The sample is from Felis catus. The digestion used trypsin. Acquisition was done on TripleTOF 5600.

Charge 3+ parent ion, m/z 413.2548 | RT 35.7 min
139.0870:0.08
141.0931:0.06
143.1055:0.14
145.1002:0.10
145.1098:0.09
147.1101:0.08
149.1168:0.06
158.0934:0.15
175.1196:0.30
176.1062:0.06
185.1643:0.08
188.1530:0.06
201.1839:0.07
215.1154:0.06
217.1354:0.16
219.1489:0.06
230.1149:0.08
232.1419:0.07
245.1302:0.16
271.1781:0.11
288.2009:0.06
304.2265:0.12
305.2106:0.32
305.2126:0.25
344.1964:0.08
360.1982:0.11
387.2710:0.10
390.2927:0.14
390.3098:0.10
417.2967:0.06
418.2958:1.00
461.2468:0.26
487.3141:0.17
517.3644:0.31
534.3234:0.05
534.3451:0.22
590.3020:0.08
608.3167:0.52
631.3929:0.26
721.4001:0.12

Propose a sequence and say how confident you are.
{"[iTRAQ8plex]-IVIFTQGR": 0.99}

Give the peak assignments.
158.0934 -> y_1-NH3; 175.1196 -> y_1; 215.1154 -> y_2-NH3; 230.1149 -> TQ internal; 232.1419 -> y_2; 305.2126 -> tag ion; 360.1982 -> y_3; 418.2958 -> b_1; 461.2468 -> y_4; 517.3644 -> b_2; 590.3020 -> y_5-H2O; 608.3167 -> y_5; 721.4001 -> y_6

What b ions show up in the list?
b1 and b2.

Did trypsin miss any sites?
None were missed.